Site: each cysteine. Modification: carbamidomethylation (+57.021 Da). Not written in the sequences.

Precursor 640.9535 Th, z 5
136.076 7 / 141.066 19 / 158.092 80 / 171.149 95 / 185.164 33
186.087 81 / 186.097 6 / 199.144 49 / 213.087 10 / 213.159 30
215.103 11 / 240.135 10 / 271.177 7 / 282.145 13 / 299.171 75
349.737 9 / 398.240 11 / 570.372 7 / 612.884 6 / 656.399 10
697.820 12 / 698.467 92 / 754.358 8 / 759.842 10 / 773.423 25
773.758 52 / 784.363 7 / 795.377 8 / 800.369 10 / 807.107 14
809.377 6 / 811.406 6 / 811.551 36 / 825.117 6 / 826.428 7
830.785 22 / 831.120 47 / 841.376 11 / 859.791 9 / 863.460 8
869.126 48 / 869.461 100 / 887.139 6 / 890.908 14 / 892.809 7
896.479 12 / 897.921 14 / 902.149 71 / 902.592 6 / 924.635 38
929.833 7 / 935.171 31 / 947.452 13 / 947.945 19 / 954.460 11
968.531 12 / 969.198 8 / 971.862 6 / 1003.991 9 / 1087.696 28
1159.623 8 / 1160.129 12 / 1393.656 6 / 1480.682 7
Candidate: NAIVVVDATPFRQWYESHYLLPLGRKK 0.99
Modified residues: none; Molecular formula: C150H230N40O38; Calculated monoisotopic mass: 3199.7295 Da; Bonds covered: 14 of 26; Measured neutral mass: 3199.731 Da
Interpreted peaks: 698.467 y6; 349.737 y6++; 811.551 y7 +L; 924.635 y8 +L; 1087.696 y9 +Y; 612.884 y10++ +H; 656.399 y11++ +S; 1159.623 y18++; 773.423 y18+++; 807.107 y19+++ +T; 830.785 y20+++ +A; 869.126 y21+++ +D; 902.149 y22+++ +V; 935.171 y23+++ +V; 186.087 b2 +NA; 299.171 b3 +I; 398.240 b4 +V; 282.145 b3-NH3; 158.092 a2; 271.177 a3; 171.149 int(VV-CO); 185.164 int(IV-CO); 199.144 int(VV); 213.159 int(IV); 215.103 int(VD); 136.076 imm Y; 773.758 y18+++ isotope; 831.120 y20+++ isotope; 869.461 y21+++ isotope; 1160.129 y18++ isotope

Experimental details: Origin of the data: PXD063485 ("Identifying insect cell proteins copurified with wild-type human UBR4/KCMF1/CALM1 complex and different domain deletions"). organism=Trichoplusia ni. Recorded for this sample: strain: High Five cells; material: purified recombinant human UBR4/KCMF1/CALM1 complex with copurified insect proteins; extract: HisTrap affinity and size-exclusion purification. Enzymatic digestion was performed using trypsin. Spectra from Orbitrap Exploris 480, fragmentation method HCD.